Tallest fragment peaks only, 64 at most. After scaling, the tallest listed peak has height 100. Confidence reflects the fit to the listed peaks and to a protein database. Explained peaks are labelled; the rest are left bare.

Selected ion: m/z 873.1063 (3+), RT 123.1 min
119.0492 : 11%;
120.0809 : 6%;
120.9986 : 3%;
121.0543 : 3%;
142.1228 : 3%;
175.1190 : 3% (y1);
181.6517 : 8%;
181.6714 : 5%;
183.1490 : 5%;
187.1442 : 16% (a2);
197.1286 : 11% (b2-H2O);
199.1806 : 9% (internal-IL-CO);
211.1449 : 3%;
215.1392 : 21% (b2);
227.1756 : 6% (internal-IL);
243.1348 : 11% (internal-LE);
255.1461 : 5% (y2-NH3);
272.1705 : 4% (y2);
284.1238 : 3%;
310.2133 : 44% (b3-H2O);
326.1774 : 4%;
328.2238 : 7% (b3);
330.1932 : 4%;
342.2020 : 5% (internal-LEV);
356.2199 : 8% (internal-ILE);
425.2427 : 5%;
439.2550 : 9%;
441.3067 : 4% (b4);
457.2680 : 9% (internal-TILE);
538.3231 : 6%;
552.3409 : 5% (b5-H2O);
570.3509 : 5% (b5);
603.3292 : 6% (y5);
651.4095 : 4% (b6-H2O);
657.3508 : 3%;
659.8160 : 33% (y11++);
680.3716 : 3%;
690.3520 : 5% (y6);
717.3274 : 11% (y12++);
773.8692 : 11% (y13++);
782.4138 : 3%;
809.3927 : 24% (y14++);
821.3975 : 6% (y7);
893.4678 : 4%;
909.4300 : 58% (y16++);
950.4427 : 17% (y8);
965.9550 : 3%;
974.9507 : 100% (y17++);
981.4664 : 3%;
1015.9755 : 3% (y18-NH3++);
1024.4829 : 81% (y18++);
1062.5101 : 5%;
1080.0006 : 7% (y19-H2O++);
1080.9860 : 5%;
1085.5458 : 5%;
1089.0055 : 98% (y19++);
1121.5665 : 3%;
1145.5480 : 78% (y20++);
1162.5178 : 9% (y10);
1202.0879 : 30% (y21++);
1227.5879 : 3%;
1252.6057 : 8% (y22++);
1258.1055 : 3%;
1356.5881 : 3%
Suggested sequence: LTILEVMAEAIDRPDEMSPYAPR, near certain, 99%
Modified residues: none; Chemical formula: C114H185N29O37S2; Theoretical neutral mass: 2616.2928 Da; Precursor error: +1.6 ppm; Cleavages seen: 18 of 22; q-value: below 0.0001; From protein: Polyribonucleotide nucleotidyltransferase (pnp, P9WI57); Protein positions: 574-596; Species: Mycobacterium tuberculosis; Order not fixed by the main ion series: A8-E9, P14-D15, P19-A21

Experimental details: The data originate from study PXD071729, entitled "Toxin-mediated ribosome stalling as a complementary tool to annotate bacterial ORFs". organism=Mycobacterium tuberculosis H37Rv. Cleaved with trypsin. The instrument was Orbitrap Eclipse.